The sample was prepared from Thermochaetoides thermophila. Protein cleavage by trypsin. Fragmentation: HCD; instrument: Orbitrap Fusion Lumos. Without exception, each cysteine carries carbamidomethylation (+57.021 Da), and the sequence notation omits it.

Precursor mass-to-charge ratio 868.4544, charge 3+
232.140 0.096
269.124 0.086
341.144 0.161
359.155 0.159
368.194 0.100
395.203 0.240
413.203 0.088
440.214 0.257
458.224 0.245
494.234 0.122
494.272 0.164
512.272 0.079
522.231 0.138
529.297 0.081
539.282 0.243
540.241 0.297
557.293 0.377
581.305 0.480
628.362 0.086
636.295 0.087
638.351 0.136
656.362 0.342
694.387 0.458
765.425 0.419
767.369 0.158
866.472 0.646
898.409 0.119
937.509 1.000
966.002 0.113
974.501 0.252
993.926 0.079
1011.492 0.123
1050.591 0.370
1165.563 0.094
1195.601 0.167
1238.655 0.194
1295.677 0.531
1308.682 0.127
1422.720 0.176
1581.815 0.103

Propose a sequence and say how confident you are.
  EGTAVVVPGNVGDIGGMIATALSVYGR (prob. 99%)

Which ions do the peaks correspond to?
m/z 937.509: y9
m/z 866.472: y8
m/z 1295.677: y13
m/z 581.305: y5
m/z 694.387: y6
m/z 765.425: y7
m/z 557.293: b6
m/z 1050.591: y10
m/z 656.362: b7
m/z 540.241: PGNVGD internal
m/z 440.214: b5-H2O
m/z 974.501: y20++
m/z 458.224: b5
m/z 539.282: b6-H2O
m/z 395.203: y3
m/z 1238.655: y12
m/z 1422.720: b16
m/z 1195.601: b13
m/z 494.272: y4
m/z 341.144: b4-H2O
m/z 359.155: b4
m/z 638.351: b7-H2O
m/z 1308.682: b14
m/z 368.194: VPGN internal
m/z 232.140: y2
m/z 628.362: a7
m/z 269.124: PGN internal
m/z 529.297: a6

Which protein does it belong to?
Prohibitin-like protein (CTHT_0041710, G0SAB8, Chaetomium thermophilum), residues 346 to 372.

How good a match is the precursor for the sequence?
Calc. m/z 868.4548, error -0.4 ppm.

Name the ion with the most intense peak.
The signal at m/z 937.509 corresponds to y9, namely the last 9 residues (ATALSVYGR), charge 1+.

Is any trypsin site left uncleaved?
It has none.